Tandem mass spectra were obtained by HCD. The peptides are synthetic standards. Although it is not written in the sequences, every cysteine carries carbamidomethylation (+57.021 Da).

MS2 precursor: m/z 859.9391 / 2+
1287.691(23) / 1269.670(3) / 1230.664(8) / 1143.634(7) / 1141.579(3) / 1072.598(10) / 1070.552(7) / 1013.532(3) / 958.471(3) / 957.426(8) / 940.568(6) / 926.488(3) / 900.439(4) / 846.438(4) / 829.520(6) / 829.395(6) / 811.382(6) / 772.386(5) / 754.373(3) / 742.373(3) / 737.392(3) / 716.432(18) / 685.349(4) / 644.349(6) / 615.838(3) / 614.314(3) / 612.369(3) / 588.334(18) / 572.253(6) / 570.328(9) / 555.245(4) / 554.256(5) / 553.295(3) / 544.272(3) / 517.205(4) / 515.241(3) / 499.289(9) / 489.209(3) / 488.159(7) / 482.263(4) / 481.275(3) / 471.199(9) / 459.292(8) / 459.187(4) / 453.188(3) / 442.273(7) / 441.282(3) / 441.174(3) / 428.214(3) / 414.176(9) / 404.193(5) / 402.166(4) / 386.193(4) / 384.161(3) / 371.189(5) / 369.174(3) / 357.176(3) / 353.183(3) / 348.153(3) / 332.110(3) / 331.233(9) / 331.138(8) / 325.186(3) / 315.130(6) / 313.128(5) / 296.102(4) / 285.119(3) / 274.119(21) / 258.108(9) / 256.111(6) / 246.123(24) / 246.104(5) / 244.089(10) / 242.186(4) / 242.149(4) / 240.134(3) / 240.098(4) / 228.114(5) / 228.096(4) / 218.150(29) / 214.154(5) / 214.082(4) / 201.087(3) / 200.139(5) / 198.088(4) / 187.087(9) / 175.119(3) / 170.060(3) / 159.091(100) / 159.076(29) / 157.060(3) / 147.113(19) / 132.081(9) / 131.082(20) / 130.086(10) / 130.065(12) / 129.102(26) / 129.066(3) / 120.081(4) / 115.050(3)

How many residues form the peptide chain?
16 amino acid residues.

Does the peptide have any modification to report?
None.

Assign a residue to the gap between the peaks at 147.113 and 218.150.
Peak-to-peak difference 71.037; matches alanine (A), residue mass 71.037.

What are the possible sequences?
SASWGSADQLKEQIAK
Confidence: very strong

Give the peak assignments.
y1-H2O: 129.102
y1-NH3: 130.086
a2: 131.082
y1: 147.113
b2: 159.076
imm. W: 159.091
y2-H2O: 200.139
internal-QL-CO: 214.154
y2: 218.150
b3-H2O: 228.096
internal-EQ-H2O: 240.098
internal-QL: 242.149
internal-LK: 242.186
internal-SW-CO: 246.123
internal-EQ: 258.108
internal-SW: 274.119
internal-SWG-H2O: 313.128
internal-ADQ: 315.130
internal-SWG: 331.138
y3: 331.233
internal-EQI-H2O: 353.183
internal-DQL: 357.176
internal-EQI: 371.189
b4-H2O: 414.176
internal-ADQL: 428.214
y4-H2O: 441.282
y4: 459.292
b5-H2O: 471.199
b5: 489.209
internal-QLKE: 499.289
y5-H2O: 570.328
y5: 588.334
y11^2+: 615.838
y12^2+: 644.349
y6: 716.432
y13^2+: 737.392
y14-NH3^2+: 772.386
y7: 829.520
y9: 1072.598
y10: 1143.634
y11: 1230.664
y12-H2O: 1269.670
y12: 1287.691

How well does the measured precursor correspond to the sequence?
With a calculated m/z of 859.9390, the error comes to +0.1 ppm.

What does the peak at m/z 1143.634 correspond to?
The peak at m/z 1143.634 is the ion y10, which here means the last 10 residues (ADQLKEQIAK), charge 1+.

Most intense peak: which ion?
The peak at m/z 159.091 comes from imm. W, that is, the immonium ion of tryptophan.